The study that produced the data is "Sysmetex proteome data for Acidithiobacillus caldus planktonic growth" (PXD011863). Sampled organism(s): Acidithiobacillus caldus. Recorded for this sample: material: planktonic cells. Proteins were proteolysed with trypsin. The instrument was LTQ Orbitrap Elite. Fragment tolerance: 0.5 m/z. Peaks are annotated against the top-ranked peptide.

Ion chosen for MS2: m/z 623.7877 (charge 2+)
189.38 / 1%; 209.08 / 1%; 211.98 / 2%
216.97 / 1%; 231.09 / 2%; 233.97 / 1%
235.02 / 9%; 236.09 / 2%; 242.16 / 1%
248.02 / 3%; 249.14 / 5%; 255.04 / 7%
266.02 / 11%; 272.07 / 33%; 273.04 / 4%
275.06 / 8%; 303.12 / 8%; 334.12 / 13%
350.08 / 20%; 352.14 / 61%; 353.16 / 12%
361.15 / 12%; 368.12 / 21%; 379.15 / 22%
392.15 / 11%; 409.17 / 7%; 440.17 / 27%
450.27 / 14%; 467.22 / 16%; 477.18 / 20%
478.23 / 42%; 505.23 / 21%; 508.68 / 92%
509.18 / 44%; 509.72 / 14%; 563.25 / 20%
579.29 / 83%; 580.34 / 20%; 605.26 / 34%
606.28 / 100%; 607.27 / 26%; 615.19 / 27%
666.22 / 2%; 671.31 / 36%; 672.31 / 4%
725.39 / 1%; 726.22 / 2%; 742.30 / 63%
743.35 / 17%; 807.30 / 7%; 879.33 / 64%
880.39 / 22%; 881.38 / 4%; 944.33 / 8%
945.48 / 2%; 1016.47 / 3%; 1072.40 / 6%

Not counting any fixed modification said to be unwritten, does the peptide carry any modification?
Yes. Modification(s): carbamidomethylation on C7.

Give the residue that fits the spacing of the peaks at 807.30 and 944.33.
That is a gap of 137.03, so it matches histidine (H) (residue mass 137.06).

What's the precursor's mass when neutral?
1245.561 Da, which is the difference m/z − 1.00728 multiplied by 2.

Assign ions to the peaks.
ion	m/z
y2 +QR	303.12
y3 +H	440.17
y5 +AC(cam)	671.31
y6 +A	742.30
y7 +H	879.33
y8 +H	1016.47
y8²⁺	508.68
b2 +VM	231.09
b3 +H	368.12
b4 +H	505.23
b7 +AAC(cam)	807.30
b8 +H	944.33
b9 +Q	1072.40
b3-H2O	350.08
a4	477.18
y5 isotope	672.31
y6 isotope	743.35
y7 isotope	880.39
b8 isotope	945.48

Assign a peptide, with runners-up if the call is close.
VMHHAAC(cam)HQR (secure, 99%)

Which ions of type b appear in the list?
b2, b3, b4, b7, b8 and b9.

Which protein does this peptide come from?
Fe-S oxidoreductase (BAE27_10420, A0A1E7YLF9), residues 347 to 356.

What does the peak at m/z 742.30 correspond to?
That peak, m/z 742.30, is y6: the last 6 residues (AACHQR), charge 1+.

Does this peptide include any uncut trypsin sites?
Count: 0.